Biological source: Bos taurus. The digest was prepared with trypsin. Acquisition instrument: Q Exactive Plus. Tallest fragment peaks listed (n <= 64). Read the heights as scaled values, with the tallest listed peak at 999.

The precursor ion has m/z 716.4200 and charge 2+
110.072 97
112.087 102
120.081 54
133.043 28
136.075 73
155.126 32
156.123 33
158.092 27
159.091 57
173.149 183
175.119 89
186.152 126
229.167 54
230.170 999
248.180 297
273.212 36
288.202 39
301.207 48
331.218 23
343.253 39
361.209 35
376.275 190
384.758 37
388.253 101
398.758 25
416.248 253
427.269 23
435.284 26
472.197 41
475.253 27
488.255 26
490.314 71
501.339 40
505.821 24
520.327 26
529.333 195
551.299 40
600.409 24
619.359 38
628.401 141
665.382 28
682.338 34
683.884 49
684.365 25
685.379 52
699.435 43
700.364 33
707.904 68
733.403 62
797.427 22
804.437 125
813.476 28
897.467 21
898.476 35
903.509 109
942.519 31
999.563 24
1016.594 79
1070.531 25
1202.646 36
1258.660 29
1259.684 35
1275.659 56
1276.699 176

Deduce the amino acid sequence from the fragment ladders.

Neutral precursor mass: 1430.825 Da, from m/z 716.4200 at charge 2+.

y fragments, read from the C-terminus, starting with one water and one proton (19.018):
y1 376.275: +357.257 = K(+229.16)
y2 490.314: +114.039 = N
y3 619.359: +129.045 = E
y4 733.403: +114.044 = N
y5 804.437: +71.034 = A
y6 903.509: +99.072 = V
y7 1016.594: +113.085 = L/I
End of the y ladder to MH+: 415.24 = W with the terminal +229.16

We read the b series from the N-terminus, starting from a proton (1.007):
b1 416.248: +415.241 = W with the terminal +229.16
b2 529.333: +113.085 = L/I
b3 628.401: +99.068 = V
b4 699.435: +71.034 = A
b5 813.476: +114.041 = N
b6 942.519: +129.043 = E
Last b ion to whole peptide (MH+, less water): 471.30 = possibly K(+229.16) + N (order not shown)

The peptide (+229.16)-WLVANENK(+229.16) is the match, with a theoretical mass of 1430.829 Da. These steps cannot tell L from I.

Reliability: very strong, 99%
Assignments: 159.091 = immonium W; 230.170 = intact tag; 376.275 = y1+; 388.253 = a1+; 416.248 = b1+; 490.314 = y2+; 501.339 = a2+; 529.333 = b2+; 600.409 = a3+; 619.359 = y3+; 628.401 = b3+; 699.435 = b4+; 707.904 = parent-NH3++; 733.403 = y4+; 804.437 = y5+; 813.476 = b5+; 903.509 = y6+; 942.519 = b6+; 999.563 = y7-NH3+; 1016.594 = y7+